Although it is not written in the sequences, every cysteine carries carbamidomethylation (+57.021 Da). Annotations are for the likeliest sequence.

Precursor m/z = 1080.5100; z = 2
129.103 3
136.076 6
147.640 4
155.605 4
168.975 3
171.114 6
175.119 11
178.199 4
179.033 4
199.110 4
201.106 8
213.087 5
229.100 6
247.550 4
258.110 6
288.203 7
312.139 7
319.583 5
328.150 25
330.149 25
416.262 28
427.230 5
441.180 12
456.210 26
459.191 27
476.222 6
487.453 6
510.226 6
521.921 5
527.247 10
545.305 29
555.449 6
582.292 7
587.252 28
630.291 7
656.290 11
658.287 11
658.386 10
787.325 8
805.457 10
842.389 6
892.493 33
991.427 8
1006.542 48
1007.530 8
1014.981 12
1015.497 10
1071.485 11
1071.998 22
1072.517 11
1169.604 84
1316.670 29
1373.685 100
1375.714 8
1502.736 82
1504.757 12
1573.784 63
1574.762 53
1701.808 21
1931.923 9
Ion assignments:
175.119  y(1) +R
288.203  y(2) +L
416.262  y(3) +Q
545.305  y(4) +E
658.386  y(5) +L
805.457  y(6) +F
892.493  y(7) +S
1006.542  y(8) +N
1169.604  y(9) +Y
1316.670  y(10) +F
1373.685  y(11) +G
1502.736  y(12) +E
1573.784  y(13) +A
1701.808  y(14) +Q
1931.923  y(16) +TE
1014.981  y(17)++ +P
229.100  b(2) +MP
330.149  b(3) +T
459.191  b(4) +E
587.252  b(5) +Q
658.287  b(6) +A
787.325  b(7) +E
991.427  b(9) +GF
312.139  b(3)-H2O
441.180  b(4)-H2O
201.106  a(2)
630.291  a(6)
1071.485  precursor-H2O++
1071.998  precursor-NH3++
171.114  PT-CO internal
199.110  PT internal
258.110  EQ internal
328.150  PTE internal
456.210  PTEQ internal
527.247  PTEQA internal
656.290  PTEQAE internal
136.076  imm Y
Call: MPTEQAEGFYNSFLEQLR, probability 99%
Molecular formula: C96H142N24O31S; Calculated monoisotopic mass: 2158.9994 Da; Mass error: +2.8 ppm; Protein match: D-aminoacyl-tRNA deacylase 1 (DTD1, Q8TEA8); Protein positions: 97-114; Order not shown by the fragments: none

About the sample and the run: Sample origin: Homo sapiens. Fragmented by HCD.